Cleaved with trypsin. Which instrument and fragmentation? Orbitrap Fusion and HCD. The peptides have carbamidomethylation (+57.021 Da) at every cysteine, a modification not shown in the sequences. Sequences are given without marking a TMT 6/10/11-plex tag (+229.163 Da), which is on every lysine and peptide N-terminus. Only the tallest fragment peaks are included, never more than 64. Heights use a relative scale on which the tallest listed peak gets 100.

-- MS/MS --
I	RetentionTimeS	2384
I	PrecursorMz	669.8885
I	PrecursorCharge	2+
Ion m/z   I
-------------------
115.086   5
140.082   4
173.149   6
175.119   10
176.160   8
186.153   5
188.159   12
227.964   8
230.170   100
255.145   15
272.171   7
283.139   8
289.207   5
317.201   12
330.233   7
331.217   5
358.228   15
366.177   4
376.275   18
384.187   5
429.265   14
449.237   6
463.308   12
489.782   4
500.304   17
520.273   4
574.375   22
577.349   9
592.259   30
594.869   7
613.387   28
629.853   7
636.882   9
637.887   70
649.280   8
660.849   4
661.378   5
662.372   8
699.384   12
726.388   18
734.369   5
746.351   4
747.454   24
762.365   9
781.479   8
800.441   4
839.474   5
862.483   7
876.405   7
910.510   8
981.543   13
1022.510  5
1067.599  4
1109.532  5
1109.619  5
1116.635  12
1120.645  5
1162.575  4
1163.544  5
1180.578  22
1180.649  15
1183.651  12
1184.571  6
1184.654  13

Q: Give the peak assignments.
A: 175.119 = y1 +R | 272.171 = y2 +P | 726.388 = y7 | 839.474 = y8 +L | 910.510 = y9 +A | 981.543 = y10 +A | 358.228 = b1 +Q | 429.265 = b2 +A | 500.304 = b3 +A | 613.387 = b4 +L | 781.479 = b6 +PA | 1067.599 = b9 +NTA | 255.145 = y2-NH3 | 330.233 = a1 | 661.378 = p-NH3^2 | 283.139 = internal PAN | 384.187 = internal PANT | 230.170 = intact tag

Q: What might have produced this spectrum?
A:
  QAALPANTAPR (firm, 99%)

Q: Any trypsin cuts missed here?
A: No missed cleavages.